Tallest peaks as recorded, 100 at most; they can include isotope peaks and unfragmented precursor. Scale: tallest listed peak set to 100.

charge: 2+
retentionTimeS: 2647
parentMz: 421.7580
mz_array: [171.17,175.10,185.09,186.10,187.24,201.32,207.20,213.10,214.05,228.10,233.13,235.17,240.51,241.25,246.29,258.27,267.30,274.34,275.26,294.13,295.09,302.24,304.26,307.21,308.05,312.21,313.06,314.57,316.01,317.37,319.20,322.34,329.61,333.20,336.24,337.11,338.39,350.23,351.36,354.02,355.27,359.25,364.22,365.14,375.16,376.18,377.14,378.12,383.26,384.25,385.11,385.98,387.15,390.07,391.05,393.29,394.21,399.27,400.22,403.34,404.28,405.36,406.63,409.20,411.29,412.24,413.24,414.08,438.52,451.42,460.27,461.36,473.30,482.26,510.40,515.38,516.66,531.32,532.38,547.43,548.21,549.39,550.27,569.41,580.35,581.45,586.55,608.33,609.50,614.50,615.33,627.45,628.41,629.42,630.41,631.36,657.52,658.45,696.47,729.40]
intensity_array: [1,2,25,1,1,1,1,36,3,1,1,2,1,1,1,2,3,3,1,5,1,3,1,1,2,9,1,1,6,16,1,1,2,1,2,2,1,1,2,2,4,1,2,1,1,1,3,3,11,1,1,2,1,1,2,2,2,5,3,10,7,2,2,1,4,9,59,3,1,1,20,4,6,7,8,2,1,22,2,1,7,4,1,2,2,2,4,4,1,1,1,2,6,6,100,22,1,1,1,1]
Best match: IVVAGEVR, 0.99
Modified residues: none | Chemical formula: C37H67N11O11 | Precursor error: -0.8 ppm | Bond coverage: 5 of 7 | Protein: Oxidoreductase, FAD/FMN-binding (MXAN_3389, Q1D6Y7) | Protein positions: 281-288 | Organism: Myxococcus xanthus | Observed mass: 841.501 Da
Ion assignments: 630.41 [y6], 413.24 [parent-H2O(2+)], 213.10 [b2], 185.09 [a2], 531.32 [y5], 631.36 [y6 isotope], 460.27 [y4], 383.26 [b4], 403.34 [y3], 312.21 [b3], 461.36 [y4 isotope], 355.27 [a4], 274.34 [y2], 569.41 [b6], 532.38 [y5 isotope], 384.25 [b4 isotope]

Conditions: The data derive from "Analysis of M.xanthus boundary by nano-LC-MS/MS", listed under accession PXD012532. Biological source: Myxococcus xanthus DK 1622. Conditions of this sample: strain: DK1622; material: colony cells from interaction zone; medium: CTT agar (1.5%); pairing: wild type with wild type (non-boundary); genotype: wild type. For digestion, trypsin was used. Spectra were recorded on LTQ Orbitrap Velos using CID fragmentation. Fragment masses are of low resolution, good to about 0.5 m/z.